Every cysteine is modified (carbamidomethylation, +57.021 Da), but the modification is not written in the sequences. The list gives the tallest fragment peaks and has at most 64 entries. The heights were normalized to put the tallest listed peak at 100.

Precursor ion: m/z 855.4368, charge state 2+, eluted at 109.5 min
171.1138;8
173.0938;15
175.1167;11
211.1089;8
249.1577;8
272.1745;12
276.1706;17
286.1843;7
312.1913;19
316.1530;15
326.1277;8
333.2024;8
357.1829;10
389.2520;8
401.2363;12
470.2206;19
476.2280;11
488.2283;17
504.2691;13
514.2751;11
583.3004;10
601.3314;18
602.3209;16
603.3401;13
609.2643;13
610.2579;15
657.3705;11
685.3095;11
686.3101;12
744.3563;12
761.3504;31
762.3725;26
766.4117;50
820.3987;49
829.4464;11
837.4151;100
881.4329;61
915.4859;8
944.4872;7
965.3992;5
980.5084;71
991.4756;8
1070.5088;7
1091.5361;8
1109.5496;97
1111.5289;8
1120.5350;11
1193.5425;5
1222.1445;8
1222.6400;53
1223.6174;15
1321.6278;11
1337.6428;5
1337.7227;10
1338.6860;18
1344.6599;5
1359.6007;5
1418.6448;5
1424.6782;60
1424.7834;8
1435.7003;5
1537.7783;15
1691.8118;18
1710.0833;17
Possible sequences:
  TAISDIEVDYVDITR	very high
Modifications: none
Molecular formula: C74H120N18O28
Share of listed intensity explained: 49%
Bonds covered: 13 of 14
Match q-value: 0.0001
Peak annotations: 173.0938 is b2 | 175.1167 is y1 | 276.1706 is y2 | 316.1530 is ISD internal | 389.2520 is y3 | 470.2206 is b5-18 | 488.2283 is b5 | 504.2691 is y4 | 583.3004 is b6-18 | 603.3401 is y5 | 766.4117 is y6 | 829.4464 is b8 | 881.4329 is y7 | 980.5084 is y8 | 1091.5361 is y9-18 | 1109.5496 is y9 | 1222.6400 is y10 | 1321.6278 is b12 | 1337.6428 is y11 | 1424.6782 is y12 | 1537.7783 is y13

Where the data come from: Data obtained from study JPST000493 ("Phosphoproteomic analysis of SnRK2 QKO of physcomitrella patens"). Sample details: organism: Physcomitrella patens. Peptides were produced with trypsin as the protease. Data were collected on TripleTOF 5600.